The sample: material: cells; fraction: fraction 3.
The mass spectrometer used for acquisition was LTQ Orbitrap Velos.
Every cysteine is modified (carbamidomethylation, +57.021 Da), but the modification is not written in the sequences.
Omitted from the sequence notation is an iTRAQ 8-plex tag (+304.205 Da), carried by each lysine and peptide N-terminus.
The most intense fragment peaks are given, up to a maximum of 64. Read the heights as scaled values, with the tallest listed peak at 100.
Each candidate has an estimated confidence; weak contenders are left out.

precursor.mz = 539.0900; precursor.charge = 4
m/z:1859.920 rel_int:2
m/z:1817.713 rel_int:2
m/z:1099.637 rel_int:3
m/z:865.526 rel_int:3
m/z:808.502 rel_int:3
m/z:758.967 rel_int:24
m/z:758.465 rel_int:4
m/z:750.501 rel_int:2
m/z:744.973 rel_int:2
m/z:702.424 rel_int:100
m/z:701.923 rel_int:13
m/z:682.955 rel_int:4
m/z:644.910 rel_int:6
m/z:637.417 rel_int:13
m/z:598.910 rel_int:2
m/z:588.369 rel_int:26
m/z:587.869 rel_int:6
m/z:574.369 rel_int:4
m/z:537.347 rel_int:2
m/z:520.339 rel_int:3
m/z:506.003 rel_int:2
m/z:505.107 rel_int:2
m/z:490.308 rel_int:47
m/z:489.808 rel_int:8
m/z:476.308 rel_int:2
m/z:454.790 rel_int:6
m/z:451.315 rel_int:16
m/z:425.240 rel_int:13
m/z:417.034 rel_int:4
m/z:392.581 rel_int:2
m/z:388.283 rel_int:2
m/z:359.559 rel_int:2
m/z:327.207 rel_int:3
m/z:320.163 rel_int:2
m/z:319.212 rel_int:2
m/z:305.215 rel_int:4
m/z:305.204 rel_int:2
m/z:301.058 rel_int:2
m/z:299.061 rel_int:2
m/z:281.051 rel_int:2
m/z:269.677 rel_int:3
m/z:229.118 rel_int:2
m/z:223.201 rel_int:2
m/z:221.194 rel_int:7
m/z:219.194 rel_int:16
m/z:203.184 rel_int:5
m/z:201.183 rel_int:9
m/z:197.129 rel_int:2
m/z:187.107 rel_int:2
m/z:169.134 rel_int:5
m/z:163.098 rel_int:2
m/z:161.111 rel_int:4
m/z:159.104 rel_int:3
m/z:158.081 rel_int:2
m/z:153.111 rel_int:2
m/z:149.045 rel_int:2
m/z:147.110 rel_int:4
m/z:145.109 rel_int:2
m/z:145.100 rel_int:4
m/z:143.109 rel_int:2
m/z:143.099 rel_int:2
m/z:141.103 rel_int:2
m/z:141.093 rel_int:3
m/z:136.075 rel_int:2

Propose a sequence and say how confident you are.
1. GGGKAPVIDLVSK | firm, 99%

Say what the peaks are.
internal PV-CO = 169.134, internal VS = 187.107, internal PV = 197.129, internal ID = 229.118, y2++ = 269.677, tag ion = 305.215, y3++ = 319.212, internal PVID = 425.240, y1 = 451.315, b4++ = 454.790, y6++ = 489.808, b5++ = 490.308, y2-H2O = 520.339, y8++ = 587.869, b7++ = 588.369, y3 = 637.417, b8++ = 644.910, b9++ = 702.424, y4 = 750.501, b10++ = 758.967, b11++ = 808.502, y5 = 865.526

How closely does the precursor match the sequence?
From the calculated m/z, 539.0910, an error of -1.8 ppm follows.

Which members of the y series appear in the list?
y1, y2, y3, y4, y5, y6 and y8.

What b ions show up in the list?
b4, b5, b7, b8, b9, b10 and b11.

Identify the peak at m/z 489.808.
For m/z 489.808, the assignment is y6++: the last 6 residues (IDLVSK), charge 2+.